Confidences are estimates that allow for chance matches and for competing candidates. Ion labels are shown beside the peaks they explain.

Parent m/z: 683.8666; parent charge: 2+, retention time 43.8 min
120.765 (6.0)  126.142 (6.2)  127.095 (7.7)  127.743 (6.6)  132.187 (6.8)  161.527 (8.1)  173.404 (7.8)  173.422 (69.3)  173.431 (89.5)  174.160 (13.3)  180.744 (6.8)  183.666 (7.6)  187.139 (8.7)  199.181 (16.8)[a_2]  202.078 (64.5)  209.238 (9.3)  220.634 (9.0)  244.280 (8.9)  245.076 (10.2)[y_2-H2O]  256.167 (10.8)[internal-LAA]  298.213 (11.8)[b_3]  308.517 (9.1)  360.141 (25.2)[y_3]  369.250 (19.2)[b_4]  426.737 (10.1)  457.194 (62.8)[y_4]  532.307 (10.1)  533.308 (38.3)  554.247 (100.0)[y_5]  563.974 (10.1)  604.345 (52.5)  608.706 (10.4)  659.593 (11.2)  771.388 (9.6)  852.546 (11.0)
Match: ILAALYPAPPPED (confidence 90%)
Mods: none; Molecular formula: C65H99N13O19; Backbone bonds with an ion: 5 of 12; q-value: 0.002; Termini: one end was not made by the enzyme; Order not fixed by the main ion series: I1-A3, L5-A8, P11-D13

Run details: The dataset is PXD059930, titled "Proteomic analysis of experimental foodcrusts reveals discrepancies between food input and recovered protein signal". The sample was digested using trypsin. MS instrument: Orbitrap Fusion | fragmentation: HCD.